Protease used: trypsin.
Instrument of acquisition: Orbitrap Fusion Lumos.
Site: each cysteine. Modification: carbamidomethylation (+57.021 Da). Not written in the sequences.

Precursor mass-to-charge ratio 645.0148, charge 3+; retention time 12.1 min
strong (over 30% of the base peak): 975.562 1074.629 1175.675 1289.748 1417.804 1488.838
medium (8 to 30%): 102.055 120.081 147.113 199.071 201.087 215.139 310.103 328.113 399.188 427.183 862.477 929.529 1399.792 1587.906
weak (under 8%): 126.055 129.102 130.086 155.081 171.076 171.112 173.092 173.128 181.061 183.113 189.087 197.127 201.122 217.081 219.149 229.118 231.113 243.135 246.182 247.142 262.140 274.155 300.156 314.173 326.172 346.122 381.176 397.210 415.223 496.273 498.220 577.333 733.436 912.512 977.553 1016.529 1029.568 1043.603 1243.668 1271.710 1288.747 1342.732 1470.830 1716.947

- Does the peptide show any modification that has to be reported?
  No, none to report.

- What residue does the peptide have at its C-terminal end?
  Lysine, i.e. K.

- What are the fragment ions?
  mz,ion
147.113,y1
246.182,y2
197.127,y3^2+
577.333,y5
733.436,y6
862.477,y7
975.562,y8
1074.629,y9
1175.675,y10
1417.804,y12
1488.838,y13
1587.906,y14
1716.947,y15
217.081,b2
346.122,b3
129.102,y1-18
130.086,y1-17
1399.792,y12-18
1470.830,y13-18
199.071,b2-18
328.113,b3-18
427.183,b4-18
498.220,b5-18
102.055,a1
189.087,a2
171.112,int. VA
173.092,int. AE-28
173.128,int. TV-28
183.113,int. TV-18
201.087,int. AE
201.122,int. TV
215.139,int. LT
219.149,int. FV-28
229.118,int. EV
243.135,int. EL
247.142,int. FV
300.156,int. EVA
314.173,int. AEL
120.081,F immonium

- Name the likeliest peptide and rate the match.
  ESEVAELTVLERPSFVK (confidence 99%)

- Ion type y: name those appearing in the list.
  y1, y2, y3, y5, y6, y7, y8, y9, y10, y12, y13, y14 and y15.

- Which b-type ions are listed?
  b2 and b3.